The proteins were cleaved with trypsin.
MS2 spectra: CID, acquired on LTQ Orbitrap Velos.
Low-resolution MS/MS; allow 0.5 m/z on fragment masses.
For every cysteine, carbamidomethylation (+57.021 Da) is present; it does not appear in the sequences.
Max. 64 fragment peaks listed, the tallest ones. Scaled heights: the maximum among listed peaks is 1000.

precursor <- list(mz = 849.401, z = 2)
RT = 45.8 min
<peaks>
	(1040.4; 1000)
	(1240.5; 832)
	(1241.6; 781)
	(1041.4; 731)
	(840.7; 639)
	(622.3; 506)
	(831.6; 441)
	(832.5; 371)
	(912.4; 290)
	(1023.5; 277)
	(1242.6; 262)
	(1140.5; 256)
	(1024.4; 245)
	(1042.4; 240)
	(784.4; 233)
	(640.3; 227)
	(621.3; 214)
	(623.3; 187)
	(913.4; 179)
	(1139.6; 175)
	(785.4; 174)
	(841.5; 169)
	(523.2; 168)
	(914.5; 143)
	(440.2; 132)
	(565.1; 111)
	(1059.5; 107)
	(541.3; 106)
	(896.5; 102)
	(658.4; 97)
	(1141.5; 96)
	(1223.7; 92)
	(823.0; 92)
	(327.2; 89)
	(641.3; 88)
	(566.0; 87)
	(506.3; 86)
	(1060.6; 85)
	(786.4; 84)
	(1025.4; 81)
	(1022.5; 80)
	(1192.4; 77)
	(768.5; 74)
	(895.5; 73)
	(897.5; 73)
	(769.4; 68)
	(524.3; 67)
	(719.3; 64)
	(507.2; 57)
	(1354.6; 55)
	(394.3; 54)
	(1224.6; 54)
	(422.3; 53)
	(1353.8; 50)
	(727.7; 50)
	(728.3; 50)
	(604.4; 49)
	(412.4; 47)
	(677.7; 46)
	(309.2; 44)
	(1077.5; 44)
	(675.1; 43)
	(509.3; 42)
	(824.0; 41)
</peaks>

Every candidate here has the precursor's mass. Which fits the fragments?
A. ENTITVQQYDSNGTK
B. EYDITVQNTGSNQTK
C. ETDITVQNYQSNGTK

Best fit: A
How many b and y ions does each candidate match? 15 for A, 2 for B and 3 for C.

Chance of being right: 99%
Peak labels: 327.2 (b3-H2O) | 440.2 (b4-H2O) | 506.3 (y5) | 541.3 (b5-H2O) | 604.4 (y6-NH3) | 621.3 (y6) | 640.3 (b6-H2O) | 658.4 (b6) | 768.5 (b7-H2O) | 784.4 (y7) | 786.4 (b7) | 840.7 (prec-H2O^2+) | 895.5 (y8-NH3) | 896.5 (b8-H2O) | 912.4 (y8) | 913.4 (y8 M+1) | 914.5 (b8) | 1022.5 (y9-H2O) | 1023.5 (y9-NH3) | 1040.4 (y9) | 1041.4 (y9 M+1) | 1059.5 (b9-H2O) | 1060.6 (b9-H2O M+1) | 1077.5 (b9) | 1139.6 (y10) | 1192.4 (b10) | 1240.5 (y11) | 1241.6 (y11 M+1) | 1353.8 (y12)